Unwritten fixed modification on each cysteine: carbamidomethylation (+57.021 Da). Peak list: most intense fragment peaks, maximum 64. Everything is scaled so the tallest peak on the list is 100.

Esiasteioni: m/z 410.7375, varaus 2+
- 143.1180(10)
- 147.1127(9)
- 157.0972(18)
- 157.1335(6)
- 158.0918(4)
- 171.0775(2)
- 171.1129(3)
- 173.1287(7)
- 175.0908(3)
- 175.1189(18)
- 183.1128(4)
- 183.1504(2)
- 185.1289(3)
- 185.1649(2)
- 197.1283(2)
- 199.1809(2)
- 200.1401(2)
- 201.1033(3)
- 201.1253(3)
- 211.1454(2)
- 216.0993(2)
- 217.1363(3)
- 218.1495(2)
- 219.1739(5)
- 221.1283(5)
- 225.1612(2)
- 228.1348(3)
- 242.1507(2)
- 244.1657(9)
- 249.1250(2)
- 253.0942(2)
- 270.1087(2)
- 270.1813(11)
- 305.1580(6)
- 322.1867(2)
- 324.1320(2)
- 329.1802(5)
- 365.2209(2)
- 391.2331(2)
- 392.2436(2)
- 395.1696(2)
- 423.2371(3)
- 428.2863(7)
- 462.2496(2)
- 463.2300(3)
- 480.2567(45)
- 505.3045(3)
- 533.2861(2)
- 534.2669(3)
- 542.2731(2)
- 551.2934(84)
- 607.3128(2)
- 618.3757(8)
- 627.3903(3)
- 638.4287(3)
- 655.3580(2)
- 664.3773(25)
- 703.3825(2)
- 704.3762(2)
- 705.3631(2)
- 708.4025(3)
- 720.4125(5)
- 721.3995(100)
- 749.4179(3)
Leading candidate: VGLAGTFR
Assignment confidence: 99%
Competing matches: -
Chemical formula: C37H61N11O10 | Mass error: +0.2 ppm | Matched intensity: 74% | Bond coverage: 7 of 7 | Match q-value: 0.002 | Source protein: Collagen alpha-1(XVIII) chain (COL18A1, P39060) | Position in protein: 1611-1618 | Species: Homo sapiens | Precursor neutral mass: 819.460 Da | Cleavage: one end was not made by the enzyme
Fragment annotation:
m/z 143.1180: GL-CO internal
m/z 157.0972: b2
m/z 157.1335: LA-CO internal
m/z 158.0918: y1-NH3
m/z 171.1129: GL internal
m/z 175.1189: y1
m/z 185.1289: LA internal
m/z 221.1283: TF-CO internal
m/z 242.1507: GLA internal
m/z 249.1250: TF internal
m/z 270.1813: b3
m/z 305.1580: y2-NH3
m/z 322.1867: y2
m/z 423.2371: y3
m/z 462.2496: y4-H2O
m/z 463.2300: y4-NH3
m/z 480.2567: y4
m/z 533.2861: y5-H2O
m/z 534.2669: y5-NH3
m/z 551.2934: y5
m/z 664.3773: y6
m/z 703.3825: y7-H2O
m/z 704.3762: y7-NH3
m/z 721.3995: y7

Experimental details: The sample was obtained from Homo sapiens. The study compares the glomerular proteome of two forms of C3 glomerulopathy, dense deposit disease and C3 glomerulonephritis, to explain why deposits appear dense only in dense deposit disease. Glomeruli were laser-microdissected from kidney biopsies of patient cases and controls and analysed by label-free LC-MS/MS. Recorded for this sample: material: laser-microdissected glomeruli (FFPE kidney biopsy); clinical group: dense deposit disease. Proteolytic enzyme: trypsin.